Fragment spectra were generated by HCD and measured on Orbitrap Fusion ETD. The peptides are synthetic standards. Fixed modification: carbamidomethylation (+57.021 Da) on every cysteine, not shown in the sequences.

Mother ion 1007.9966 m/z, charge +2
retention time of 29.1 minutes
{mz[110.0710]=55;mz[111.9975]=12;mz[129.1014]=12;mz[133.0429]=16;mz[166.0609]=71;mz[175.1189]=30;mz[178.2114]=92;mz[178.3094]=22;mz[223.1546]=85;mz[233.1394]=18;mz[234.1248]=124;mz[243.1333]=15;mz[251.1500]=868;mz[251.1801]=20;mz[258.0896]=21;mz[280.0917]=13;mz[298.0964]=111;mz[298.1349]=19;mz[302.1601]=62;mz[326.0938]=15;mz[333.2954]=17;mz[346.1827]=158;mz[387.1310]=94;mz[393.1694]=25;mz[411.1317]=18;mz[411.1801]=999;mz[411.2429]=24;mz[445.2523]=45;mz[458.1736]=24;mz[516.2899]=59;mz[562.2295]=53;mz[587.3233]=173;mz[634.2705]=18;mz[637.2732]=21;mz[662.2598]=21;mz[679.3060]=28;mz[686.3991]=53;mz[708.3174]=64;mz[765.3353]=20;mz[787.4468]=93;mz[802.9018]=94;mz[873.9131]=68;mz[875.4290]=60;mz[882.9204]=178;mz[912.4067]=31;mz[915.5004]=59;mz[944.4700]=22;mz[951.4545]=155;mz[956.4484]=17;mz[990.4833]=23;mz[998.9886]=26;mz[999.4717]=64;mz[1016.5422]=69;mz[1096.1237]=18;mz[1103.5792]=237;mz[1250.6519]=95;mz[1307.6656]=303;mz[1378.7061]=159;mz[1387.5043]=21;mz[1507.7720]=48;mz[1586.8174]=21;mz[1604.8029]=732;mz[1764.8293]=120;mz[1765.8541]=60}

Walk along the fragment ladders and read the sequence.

At charge 2+, a precursor m/z of 1007.9966 gives a neutral mass of 2013.979 Da.

y ions: C-terminus first, starting mass water plus a proton (19.018):
y1 175.1189: +156.1011 = R
y3 346.1827: +171.0638 = a mass that would fit G + N
y4 445.2523: +99.0696 = V
y5 516.2899: +71.0376 = A
y6 587.3233: +71.0334 = A
y7 686.3991: +99.0758 = V
y8 787.4468: +101.0477 = T
y9 915.5004: +128.0536 = Q
y10 1016.5422: +101.0418 = T
y11 1103.5792: +87.0370 = S
y12 1250.6519: +147.0727 = F
y13 1307.6656: +57.0137 = G
y14 1378.7061: +71.0405 = A
y16 1604.8029: +226.0968 = a mass that would fit E + P
y17 1764.8293: +160.0264 = C(+57.02)
Step from the final y ion to the whole peptide (MH+): 250.16 = a mass that would fit H + L/I

b fragments, read from the N-terminus, starting with one proton (1.007):
b2 251.1500: +250.1427 = a mass that would fit H + L/I
b3 411.1801: +160.0301 = C(+57.02)
b5 637.2732: +226.0931 = a mass that would fit E + P
b6 708.3174: +71.0442 = A
b7 765.3353: +57.0179 = G
b8 912.4067: +147.0714 = F

Partial sequence: <gap 250.1427>C<gap 226.0931>AGFSTQTVAAV<gap 171.0638>R.

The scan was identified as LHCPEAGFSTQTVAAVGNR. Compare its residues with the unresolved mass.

LH accounts for the 250.1427 gap (calc. 250.143).
PE accounts for the 226.0931 gap (calc. 226.095).
GN accounts for the 171.0638 gap (calc. 171.064).
The peptide's calculated mass is 2013.969 Da.

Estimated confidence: 0.99
Fragment assignments:
110.07: imm(H)
133.04: imm(C(cam))
175.12: y1
223.15: a2
233.14: b2-H2O
251.15: b2
258.09: int. CP
298.10: int. HC
298.13: int. PEA
346.18: y3
387.13: int. CPE
393.17: b3-H2O
411.18: b3
445.25: y4
458.17: int. CPEA
516.29: y5
587.32: y6
637.27: b5
686.40: y7
708.32: b6
765.34: b7
787.45: y8
802.90: y16++
873.91: y17-H2O++
882.92: y17++
912.41: b8
915.50: y9
951.45: y18++
998.99: precursor-H2O++
1016.54: y10
1103.58: y11
1250.65: y12
1307.67: y13
1378.71: y14
1507.77: y15
1604.80: y16
1764.83: y17
1765.85: y17 M+1